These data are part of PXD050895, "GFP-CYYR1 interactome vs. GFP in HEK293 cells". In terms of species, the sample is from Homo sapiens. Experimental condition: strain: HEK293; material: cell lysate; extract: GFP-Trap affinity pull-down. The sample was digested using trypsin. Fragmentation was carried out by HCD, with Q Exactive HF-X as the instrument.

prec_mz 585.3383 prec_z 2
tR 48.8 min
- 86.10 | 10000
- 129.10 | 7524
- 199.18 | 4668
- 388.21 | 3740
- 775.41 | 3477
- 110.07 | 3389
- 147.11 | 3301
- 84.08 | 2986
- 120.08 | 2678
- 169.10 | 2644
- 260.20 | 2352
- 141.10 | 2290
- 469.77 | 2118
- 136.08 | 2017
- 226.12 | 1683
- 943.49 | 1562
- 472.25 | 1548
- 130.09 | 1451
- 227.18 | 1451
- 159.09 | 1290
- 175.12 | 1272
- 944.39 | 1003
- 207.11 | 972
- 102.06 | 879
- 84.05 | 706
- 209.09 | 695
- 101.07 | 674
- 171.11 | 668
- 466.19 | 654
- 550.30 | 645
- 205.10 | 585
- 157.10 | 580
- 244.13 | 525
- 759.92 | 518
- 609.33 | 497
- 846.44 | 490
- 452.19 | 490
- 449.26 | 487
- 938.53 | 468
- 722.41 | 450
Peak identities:
ion	m/z
y1	147.11
y5	550.30
y7	775.41
y7++	388.21
y9	943.49
y9++	472.25
b2	227.18
y1-H2O	129.10
y1-NH3	130.09
a2	199.18
internal PA-CO	141.10
internal PA	169.10
internal PQ	226.12
immonium Q-NH3	84.05
immonium K-NH3	84.08
immonium L/I	86.10
immonium Q	101.07
immonium F	120.08
Best match: ILPAPQFGAQK
Posterior probability: 99%
Modified residues: none
Formula: C55H88N14O14
Monoisotopic mass: 1168.6604 Da
Matched intensity: 70%
From protein: BCAS3 microtubule associated cell migration factor (BCAS3, Q9H6U6)
Location: 128-138